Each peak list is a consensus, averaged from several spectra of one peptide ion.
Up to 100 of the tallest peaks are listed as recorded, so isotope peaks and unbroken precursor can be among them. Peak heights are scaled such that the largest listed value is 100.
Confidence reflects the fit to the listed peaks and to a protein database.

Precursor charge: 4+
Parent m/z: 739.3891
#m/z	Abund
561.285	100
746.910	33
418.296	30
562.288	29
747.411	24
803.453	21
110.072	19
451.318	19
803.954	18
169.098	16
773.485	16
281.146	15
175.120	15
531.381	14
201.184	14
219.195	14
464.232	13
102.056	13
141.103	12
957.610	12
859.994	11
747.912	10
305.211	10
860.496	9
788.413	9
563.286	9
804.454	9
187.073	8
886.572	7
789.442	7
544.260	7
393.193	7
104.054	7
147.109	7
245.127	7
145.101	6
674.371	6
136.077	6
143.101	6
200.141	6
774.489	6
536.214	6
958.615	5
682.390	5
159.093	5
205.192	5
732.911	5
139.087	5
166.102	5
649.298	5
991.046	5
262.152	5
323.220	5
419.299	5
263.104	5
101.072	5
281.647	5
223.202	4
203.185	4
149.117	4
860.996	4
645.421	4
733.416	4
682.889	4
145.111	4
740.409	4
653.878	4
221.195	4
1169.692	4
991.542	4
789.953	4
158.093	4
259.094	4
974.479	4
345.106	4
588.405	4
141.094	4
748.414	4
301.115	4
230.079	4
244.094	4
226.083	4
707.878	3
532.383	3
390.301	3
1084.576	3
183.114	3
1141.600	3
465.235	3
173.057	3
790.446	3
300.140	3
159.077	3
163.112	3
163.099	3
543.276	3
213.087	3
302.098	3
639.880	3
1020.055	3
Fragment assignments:
| m/z | ion |
|---|---|
| 175.120 | y1 +R |
| 262.152 | y2 +S |
| 393.193 | y3 +M |
| 464.232 | y4 +A |
| 561.285 | y5 +P |
| 281.146 | y5(2+) |
| 674.371 | y6 +I |
| 788.413 | y7 +N |
| 974.479 | y9 +GE |
| 418.296 | b1 +(itraq8)-L |
| 531.381 | b2 +I |
| 588.405 | b3 +G |
| 645.421 | b4 +G |
| 773.485 | b5 +Q |
| 886.572 | b6 +I |
| 957.610 | b7 +A |
| 1169.692 | b9 +PD |
| 653.878 | b10(2+) +H |
| 682.390 | b11(2+) +G |
| 746.910 | b12(2+) +E |
| 803.453 | b13(2+) +I |
| 859.994 | b14(2+) +L |
| 991.046 | b16(2+) +FD |
| 158.093 | y1-NH3 |
| 245.127 | y2-NH3 |
| 543.276 | y5-H2O |
| 544.260 | y5-NH3 |
| 390.301 | a1 |
| 141.103 | int(AP-CO) |
| 159.077 | int(GE-CO) |
| 169.098 | int(AP) |
| 173.057 | int(DG) |
| 187.073 | int(GE) |
| 213.087 | int(PD) |
| 226.083 | int(EN-H2O) |
| 244.094 | int(EN) |
| 263.104 | int(FD) |
| 300.140 | int(PAM) |
| 301.115 | int(GEN) |
| 302.098 | int(DGE) |
| 536.214 | int(PDHGE) |
| 649.298 | int(PDHGEI) |
| 101.072 | Imm-Q |
| 102.056 | Imm-E |
| 104.054 | Imm-M |
| 110.072 | Imm-H |
| 305.211 | tag ion |
| 281.647 | y5(2+) iso1 |
| 419.299 | b1 iso1 |
| 465.235 | y4 iso1 |
| 532.383 | b2 iso1 |
| 562.288 | y5 iso1 |
| 563.286 | y5 iso2 |
| 682.889 | b11(2+) iso1 |
| 747.411 | b12(2+) iso1 |
| 747.912 | b12(2+) iso2 |
| 748.414 | b12(2+) iso3 |
| 774.489 | b5 iso1 |
| 803.954 | b13(2+) iso1 |
| 804.454 | b13(2+) iso2 |
| 860.496 | b14(2+) iso1 |
| 860.996 | b14(2+) iso2 |
| 958.615 | b7 iso1 |
| 991.542 | b16(2+) iso1 |
Candidates:
1. (itraq8)-LIGGQIAPDHGEILFDGENIPAMSR (99%)
PTMs: an iTRAQ 8-plex tag on the N-terminus; Monoisotopic mass: 2953.5274 Da; Share of listed intensity explained: 77%; Cleavages seen: 21 of 24; Protein: Intermembrane phospholipid transport system ATP-binding protein MlaF (mlaF, P63386); Location: 53-77; Organism: Escherichia coli

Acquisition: Material from Escherichia coli was analysed. Fragmentation technique: HCD.